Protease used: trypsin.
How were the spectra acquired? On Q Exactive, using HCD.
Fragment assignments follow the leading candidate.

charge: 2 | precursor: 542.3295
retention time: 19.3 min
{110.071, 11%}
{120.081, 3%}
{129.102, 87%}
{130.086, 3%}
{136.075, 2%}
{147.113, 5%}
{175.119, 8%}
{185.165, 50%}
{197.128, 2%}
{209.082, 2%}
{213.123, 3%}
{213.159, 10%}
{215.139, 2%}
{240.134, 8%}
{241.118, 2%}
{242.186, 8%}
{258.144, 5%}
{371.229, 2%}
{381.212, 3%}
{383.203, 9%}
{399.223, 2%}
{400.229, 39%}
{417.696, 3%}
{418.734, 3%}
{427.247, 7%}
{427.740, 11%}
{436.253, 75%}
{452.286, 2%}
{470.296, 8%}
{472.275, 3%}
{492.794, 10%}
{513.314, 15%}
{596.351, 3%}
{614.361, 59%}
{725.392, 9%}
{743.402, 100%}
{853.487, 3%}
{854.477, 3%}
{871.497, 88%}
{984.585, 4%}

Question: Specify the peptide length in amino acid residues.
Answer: Peptide length = 10 residues.

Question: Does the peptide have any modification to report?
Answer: No, there is none to report.

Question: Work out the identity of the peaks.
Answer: y_1+ = 175.119, y_4+ = 400.229, y_5+ = 513.314, y_6+ = 614.361, y_7+ = 743.402, y_8+ = 871.497, y_8++ = 436.253, y_9+ = 984.585, y_9++ = 492.794, b_2+ = 213.159, b_4+ = 470.296, y_4-NH3+ = 383.203, y_6-H2O+ = 596.351, y_7-H2O+ = 725.392, y_8-H2O+ = 853.487, y_8-NH3+ = 854.477, y_8-H2O++ = 427.247, y_8-NH3++ = 427.740, b_4-H2O+ = 452.286, a_2+ = 185.165, internal-TL-H2O = 197.128, internal-TL = 215.139, internal-KE-H2O = 240.134, internal-IK = 242.186, internal-KE = 258.144, internal-IKE = 371.229, internal-IKET = 472.275

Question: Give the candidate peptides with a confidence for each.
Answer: VIKETLPGAR (prob. 99%)

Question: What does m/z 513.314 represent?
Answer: m/z 513.314: y_5+, the last 5 residues (LPGAR), charge 1+.

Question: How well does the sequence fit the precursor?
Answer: m/z calculated: 542.3297. Resulting error: -0.3 ppm.

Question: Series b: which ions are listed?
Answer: b2 and b4.